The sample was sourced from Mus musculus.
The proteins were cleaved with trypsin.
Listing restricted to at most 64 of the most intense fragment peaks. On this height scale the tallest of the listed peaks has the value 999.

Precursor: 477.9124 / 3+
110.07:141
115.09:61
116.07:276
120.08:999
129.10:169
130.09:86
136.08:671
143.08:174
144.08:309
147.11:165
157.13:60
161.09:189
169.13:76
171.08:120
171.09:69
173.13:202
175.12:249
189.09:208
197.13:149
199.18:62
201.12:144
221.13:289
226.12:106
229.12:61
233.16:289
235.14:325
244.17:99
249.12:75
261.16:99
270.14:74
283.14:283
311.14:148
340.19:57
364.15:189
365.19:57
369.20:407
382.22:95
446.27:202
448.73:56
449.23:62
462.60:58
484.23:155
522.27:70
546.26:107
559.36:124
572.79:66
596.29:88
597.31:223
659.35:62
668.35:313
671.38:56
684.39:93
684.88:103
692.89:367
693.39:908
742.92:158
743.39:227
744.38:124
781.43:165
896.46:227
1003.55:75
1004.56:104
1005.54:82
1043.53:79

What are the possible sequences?
1. STVTFDLALDHGR, 0.99

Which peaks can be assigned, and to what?
110.07 immonium H | 120.08 immonium F | 161.09 a2 | 171.08 b2-18 | 175.12 y1 | 189.09 b2 | 270.14 b3-18 | 364.15 int TFD | 369.20 y3 | 448.73 y8^2+ | 449.23 y8^2+ isotope | 484.23 y4 | 522.27 y9^2+ | 572.79 y10^2+ | 597.31 y5 | 668.35 y6 | 781.43 y7 | 896.46 y8 | 1043.53 y9

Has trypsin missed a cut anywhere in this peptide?
It has none.